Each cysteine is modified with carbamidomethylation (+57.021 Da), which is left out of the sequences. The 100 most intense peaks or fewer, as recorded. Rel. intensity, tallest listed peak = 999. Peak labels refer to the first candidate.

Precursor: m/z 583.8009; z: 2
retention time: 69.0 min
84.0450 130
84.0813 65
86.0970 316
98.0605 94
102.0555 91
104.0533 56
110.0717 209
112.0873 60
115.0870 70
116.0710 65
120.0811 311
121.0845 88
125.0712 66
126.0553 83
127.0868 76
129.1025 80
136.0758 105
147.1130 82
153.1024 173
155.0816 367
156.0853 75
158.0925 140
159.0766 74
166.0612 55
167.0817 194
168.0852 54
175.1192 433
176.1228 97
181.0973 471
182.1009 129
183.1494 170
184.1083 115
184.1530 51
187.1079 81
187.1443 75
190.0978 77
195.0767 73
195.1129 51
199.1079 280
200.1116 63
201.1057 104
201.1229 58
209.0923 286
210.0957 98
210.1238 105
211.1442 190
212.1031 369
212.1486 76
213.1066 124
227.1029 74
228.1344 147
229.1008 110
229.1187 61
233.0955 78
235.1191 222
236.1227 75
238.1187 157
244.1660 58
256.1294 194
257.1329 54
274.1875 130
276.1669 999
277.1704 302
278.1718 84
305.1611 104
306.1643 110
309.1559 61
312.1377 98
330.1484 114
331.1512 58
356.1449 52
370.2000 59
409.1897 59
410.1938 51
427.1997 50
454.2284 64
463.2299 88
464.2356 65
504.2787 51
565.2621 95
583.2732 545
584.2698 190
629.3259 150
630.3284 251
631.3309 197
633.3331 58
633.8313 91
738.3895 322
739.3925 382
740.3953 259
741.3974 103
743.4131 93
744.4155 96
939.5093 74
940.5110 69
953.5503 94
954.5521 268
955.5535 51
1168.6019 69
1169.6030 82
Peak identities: 86.10 imm(L/I), 104.05 imm(M), 110.07 imm(H), 112.09 imm(R-NH3), 158.09 y1-NH3, 175.12 y1, 176.12 y1 isotope, 201.11 a2, 229.10 b2, 276.17 y2, 277.17 y2 isotope, 278.17 y2 2nd isotope, 312.14 b3-H2O, 330.15 b3, 331.15 b3 isotope, 463.23 internal-PHLD, 504.28 y4, 738.39 y6
Sequence: PMTVPHLDTR (confidence 99%)
Mods: none; Calculated monoisotopic mass: 1165.5914 Da; Explained intensity: 26%; Bonds covered: 6 of 9; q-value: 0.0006; Taxon: Staphylococcus aureus; Observed mass: 1165.587 Da; Stretches of unproven order: P1-M2, P5-H6, L7-D8

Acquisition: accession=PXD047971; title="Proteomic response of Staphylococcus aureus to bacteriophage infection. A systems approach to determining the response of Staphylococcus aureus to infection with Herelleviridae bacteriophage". Derived from Staphylococcus aureus. Experimental condition: strain: SA191REV (sequence type 239); material: cells; medium: LB. The digest was prepared with trypsin. Acquisition instrument: Q Exactive HF.